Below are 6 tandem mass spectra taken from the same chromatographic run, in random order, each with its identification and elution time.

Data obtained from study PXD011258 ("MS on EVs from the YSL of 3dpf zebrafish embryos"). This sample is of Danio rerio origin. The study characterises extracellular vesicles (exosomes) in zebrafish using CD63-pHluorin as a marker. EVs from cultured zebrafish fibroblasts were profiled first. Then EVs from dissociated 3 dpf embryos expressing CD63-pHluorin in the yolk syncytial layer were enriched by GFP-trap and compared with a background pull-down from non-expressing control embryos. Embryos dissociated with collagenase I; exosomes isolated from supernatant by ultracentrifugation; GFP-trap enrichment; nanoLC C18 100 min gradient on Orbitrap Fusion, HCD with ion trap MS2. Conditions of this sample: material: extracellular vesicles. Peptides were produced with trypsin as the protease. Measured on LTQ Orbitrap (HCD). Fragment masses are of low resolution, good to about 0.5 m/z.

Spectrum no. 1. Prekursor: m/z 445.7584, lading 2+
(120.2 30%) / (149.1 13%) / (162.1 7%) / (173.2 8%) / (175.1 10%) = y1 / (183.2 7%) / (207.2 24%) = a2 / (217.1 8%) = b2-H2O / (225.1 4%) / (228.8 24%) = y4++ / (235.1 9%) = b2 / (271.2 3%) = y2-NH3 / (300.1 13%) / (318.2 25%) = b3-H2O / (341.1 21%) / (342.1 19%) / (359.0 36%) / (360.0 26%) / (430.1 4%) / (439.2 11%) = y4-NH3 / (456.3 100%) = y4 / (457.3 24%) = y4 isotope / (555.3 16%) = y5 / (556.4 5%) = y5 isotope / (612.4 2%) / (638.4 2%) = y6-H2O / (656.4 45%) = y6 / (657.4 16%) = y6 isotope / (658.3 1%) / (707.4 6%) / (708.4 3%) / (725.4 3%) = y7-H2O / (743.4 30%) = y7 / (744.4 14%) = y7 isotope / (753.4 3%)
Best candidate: FSTVPALR
Certainty: firm, 99%
Also possible: none
Elution time: 58.7 minutes

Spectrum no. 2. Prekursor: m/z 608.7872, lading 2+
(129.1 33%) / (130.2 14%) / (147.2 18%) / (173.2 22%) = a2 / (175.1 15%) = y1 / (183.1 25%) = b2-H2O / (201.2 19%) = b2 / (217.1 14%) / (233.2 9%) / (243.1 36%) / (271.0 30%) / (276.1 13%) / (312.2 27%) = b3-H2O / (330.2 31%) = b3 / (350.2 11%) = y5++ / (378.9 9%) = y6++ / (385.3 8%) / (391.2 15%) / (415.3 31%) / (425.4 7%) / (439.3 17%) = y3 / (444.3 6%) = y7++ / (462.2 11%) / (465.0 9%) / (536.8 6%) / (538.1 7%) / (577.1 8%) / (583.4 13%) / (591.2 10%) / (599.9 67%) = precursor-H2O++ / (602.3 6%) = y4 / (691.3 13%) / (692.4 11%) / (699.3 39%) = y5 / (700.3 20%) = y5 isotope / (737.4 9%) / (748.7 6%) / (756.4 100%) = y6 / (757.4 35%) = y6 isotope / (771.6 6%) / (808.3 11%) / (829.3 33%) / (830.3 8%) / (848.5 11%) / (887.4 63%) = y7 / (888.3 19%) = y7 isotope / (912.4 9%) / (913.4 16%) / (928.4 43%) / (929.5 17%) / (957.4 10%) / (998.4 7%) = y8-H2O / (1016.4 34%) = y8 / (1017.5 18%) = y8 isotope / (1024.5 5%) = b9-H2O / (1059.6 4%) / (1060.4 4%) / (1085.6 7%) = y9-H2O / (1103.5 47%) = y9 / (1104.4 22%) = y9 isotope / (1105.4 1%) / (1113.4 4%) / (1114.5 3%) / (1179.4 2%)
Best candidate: LSEMGPYTYR
Certainty: firm, 99%
Also possible: none
Elution time: 54.3 minutes

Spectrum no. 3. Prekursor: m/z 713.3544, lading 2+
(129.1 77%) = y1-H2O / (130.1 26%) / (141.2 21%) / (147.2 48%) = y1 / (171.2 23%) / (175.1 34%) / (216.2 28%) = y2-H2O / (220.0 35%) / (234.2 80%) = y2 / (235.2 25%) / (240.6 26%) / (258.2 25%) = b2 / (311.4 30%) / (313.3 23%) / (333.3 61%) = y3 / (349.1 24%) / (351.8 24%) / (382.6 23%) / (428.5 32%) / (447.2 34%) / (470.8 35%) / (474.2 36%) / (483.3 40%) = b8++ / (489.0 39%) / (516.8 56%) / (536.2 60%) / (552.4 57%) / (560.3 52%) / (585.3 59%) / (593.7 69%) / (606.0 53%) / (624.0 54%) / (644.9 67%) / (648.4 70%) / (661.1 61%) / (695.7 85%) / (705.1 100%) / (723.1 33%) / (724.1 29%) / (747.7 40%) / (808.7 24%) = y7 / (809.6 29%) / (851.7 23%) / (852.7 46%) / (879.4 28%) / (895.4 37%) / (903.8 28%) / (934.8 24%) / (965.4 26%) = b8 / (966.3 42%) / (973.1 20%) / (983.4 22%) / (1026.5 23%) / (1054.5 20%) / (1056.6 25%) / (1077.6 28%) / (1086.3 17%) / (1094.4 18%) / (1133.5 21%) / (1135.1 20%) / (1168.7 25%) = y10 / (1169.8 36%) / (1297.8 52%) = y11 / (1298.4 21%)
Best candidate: KEC[+57.0215]EAYALQVSK
Certainty: firm, 99%
Also possible: none
Elution time: 36.5 minutes

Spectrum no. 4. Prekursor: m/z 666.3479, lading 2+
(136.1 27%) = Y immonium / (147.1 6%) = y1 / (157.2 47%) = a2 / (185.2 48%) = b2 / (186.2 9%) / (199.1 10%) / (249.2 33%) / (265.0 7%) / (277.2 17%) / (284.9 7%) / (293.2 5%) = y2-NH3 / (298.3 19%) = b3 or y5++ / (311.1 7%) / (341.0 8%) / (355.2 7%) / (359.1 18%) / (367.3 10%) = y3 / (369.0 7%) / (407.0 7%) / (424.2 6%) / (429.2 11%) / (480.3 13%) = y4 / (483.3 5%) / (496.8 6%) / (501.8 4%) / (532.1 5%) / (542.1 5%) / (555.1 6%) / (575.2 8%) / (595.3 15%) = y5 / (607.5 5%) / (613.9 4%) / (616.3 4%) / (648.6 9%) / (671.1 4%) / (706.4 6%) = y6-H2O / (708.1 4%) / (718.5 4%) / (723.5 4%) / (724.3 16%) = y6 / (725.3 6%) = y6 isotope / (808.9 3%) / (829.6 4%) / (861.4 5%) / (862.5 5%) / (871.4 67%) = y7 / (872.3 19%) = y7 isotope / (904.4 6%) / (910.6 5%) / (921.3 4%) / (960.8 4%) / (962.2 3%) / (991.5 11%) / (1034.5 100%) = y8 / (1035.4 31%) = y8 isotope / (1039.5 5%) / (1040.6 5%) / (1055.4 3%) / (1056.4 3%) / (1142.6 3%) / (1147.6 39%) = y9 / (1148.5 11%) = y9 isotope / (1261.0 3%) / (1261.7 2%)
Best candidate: AIIYFEDLGYK
Certainty: firm, 99%
Also possible: none
Elution time: 98.5 minutes

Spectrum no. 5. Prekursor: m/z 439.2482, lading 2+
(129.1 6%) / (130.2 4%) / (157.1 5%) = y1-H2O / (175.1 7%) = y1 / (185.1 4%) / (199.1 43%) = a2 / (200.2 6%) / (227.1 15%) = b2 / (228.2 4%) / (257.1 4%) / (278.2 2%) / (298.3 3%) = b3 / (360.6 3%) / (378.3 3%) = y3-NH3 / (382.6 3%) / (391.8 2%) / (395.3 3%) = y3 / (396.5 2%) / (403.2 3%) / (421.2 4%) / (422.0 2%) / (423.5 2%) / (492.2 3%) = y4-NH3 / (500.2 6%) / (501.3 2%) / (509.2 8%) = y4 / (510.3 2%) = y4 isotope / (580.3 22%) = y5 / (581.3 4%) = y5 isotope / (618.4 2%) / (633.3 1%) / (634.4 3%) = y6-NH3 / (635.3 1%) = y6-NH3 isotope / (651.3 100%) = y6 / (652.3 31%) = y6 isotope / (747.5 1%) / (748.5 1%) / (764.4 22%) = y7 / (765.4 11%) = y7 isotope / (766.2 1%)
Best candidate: ILAANYGR
Certainty: firm, 98%
Also possible: none
Elution time: 35.6 minutes

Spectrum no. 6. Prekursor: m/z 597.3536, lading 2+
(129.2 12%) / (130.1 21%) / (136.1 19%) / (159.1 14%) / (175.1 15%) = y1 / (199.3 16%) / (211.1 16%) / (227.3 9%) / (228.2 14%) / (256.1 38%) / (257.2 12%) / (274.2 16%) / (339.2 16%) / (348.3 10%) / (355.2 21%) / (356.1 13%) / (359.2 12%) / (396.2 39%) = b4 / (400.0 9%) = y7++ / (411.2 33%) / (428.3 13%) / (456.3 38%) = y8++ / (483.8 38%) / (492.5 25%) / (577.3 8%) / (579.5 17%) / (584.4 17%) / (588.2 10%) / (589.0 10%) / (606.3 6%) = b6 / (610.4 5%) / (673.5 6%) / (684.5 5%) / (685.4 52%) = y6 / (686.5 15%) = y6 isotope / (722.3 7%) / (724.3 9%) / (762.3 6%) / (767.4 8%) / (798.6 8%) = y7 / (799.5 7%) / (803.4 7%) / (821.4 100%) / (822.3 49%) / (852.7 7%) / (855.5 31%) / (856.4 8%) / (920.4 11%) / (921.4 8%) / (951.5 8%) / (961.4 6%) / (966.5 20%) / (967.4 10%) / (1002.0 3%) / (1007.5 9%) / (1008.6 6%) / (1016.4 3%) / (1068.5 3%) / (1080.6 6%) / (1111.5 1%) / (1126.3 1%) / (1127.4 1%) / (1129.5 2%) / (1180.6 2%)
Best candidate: KGPLIPLDGQR
Certainty: good, 95%
Also possible: none
Elution time: 69.2 minutes